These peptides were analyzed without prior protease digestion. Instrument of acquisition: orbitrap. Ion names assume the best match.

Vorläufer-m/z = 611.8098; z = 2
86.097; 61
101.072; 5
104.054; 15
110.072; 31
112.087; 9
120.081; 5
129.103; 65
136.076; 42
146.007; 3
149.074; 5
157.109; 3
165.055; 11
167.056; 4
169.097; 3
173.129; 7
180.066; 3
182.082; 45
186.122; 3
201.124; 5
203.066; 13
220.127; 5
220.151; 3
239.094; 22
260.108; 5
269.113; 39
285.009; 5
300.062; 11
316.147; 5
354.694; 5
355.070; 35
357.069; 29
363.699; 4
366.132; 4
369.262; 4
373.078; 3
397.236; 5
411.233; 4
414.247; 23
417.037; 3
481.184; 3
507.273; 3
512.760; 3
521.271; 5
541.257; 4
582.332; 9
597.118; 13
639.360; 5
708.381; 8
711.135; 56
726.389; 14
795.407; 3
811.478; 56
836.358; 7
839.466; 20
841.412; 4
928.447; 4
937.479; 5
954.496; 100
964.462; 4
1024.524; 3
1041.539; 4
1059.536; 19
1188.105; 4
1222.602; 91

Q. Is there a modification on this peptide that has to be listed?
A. No modification to report.

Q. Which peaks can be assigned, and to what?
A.
mz,ion
182.082,y1
269.113,y2
937.479,y9
414.247,b3
582.332,b5
639.360,b6
726.389,b7
363.699,b7++
839.466,b8
954.496,b9
1041.539,b10
521.271,b10++
366.132,y3-H2O
708.381,b7-H2O
354.694,b7-H2O++
411.233,b8-H2O++
1024.524,b10-NH3
512.760,b10-NH3++
811.478,a8
1222.602,p
169.097,int. PA
173.129,int. SI-CO
201.124,int. SI
203.066,int. DS
86.097,imm L/I
112.087,imm R-NH3
136.076,imm Y

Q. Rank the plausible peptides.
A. REKPAGSIDSY, high

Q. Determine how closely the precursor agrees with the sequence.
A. Theory gives m/z 611.8068; the error is then +5.0 ppm.